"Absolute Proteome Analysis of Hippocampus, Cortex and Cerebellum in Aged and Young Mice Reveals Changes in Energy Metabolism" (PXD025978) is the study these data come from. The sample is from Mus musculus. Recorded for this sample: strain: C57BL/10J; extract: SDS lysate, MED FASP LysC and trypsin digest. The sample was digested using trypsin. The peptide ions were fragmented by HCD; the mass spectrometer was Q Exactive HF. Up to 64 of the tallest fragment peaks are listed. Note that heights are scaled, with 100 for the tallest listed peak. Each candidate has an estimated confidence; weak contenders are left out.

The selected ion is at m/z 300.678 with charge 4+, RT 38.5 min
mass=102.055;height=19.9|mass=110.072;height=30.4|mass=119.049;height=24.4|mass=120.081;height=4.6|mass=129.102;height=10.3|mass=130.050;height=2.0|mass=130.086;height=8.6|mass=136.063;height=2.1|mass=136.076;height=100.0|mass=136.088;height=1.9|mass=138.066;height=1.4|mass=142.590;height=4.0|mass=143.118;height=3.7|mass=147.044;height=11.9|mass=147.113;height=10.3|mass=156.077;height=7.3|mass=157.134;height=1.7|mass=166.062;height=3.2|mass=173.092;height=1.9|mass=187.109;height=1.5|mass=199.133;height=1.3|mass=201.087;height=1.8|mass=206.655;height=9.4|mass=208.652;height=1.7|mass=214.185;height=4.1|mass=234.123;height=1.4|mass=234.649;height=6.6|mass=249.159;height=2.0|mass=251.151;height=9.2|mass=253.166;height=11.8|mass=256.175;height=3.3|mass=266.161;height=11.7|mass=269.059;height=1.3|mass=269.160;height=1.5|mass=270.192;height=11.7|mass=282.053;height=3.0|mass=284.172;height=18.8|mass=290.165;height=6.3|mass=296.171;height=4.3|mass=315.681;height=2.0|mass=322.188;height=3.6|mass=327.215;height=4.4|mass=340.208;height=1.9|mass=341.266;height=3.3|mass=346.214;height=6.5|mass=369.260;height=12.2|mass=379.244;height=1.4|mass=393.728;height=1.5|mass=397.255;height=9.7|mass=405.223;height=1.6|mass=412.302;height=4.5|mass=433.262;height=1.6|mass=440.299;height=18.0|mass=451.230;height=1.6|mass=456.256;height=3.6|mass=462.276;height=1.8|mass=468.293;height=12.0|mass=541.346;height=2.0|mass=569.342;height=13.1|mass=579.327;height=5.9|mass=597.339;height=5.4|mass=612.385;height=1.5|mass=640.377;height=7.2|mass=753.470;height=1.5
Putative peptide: YLRVAEALHK [99%]
Monoisotopic mass: 1198.6822 Da
Backbone bonds with an ion: 7 of 9
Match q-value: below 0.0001
Precursor neutral mass: 1198.683 Da
Order not fixed by the main ion series: R3-A5
Assignments:
147.113 y1
284.172 y2
142.590 y2^2
397.255 y3
199.133 y3^2
468.293 y4
234.649 y4^2
597.339 y5
462.276 y8^2
346.214 y9^3
129.102 y1-18
130.086 y1-17
266.161 y2-18
379.244 y3-18
579.327 y5-18
290.165 y5-18^2
249.159 a2
173.092 int(AE-28)
201.087 int(AE)
251.151 int(LH)
256.175 int(RV)
270.192 int(LR)
322.188 int(ALH)
327.215 int(RVA)
369.260 int(LRV)
440.299 int(LRVA)
451.230 int(EALH)
456.256 int(RVAE)
102.055 imm E
110.072 imm H
136.076 imm Y